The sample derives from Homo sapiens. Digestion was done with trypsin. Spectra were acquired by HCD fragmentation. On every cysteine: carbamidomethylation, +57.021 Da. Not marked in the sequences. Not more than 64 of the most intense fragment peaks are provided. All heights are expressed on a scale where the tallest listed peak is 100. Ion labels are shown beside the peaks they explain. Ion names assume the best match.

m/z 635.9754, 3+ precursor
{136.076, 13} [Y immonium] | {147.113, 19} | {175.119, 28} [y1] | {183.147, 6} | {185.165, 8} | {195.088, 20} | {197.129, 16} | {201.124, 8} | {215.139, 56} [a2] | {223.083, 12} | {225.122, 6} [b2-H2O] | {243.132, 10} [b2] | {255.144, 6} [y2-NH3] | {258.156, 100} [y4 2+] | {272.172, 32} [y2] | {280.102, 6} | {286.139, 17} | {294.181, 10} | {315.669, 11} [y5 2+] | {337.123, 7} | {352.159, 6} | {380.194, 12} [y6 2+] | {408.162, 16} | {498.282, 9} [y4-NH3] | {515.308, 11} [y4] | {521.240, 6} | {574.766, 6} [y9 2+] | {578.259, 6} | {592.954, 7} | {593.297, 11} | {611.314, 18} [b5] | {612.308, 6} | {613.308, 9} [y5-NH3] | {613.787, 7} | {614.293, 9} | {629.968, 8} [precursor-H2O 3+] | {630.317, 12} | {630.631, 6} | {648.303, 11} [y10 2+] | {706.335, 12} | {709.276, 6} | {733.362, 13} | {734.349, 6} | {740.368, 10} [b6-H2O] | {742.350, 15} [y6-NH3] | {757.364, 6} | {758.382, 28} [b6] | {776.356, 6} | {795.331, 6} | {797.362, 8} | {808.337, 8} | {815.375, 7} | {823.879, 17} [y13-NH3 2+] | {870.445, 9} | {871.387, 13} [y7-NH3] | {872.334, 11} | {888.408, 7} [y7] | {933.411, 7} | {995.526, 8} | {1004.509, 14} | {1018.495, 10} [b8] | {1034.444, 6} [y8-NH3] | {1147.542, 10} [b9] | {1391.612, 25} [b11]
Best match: ELPRDFPYEEDSRPR [very strong, 99%]
Mods: none
Monoisotopic mass: 1904.9017 Da
Source protein: Splicing factor 45 (RBM17, Q96I25)
Residues: 187-201
Organism: Homo sapiens
Neutral mass: 1904.904 Da
Order not shown by the fragments: E1-L2, P3-D5, P7-Y8, S12-R13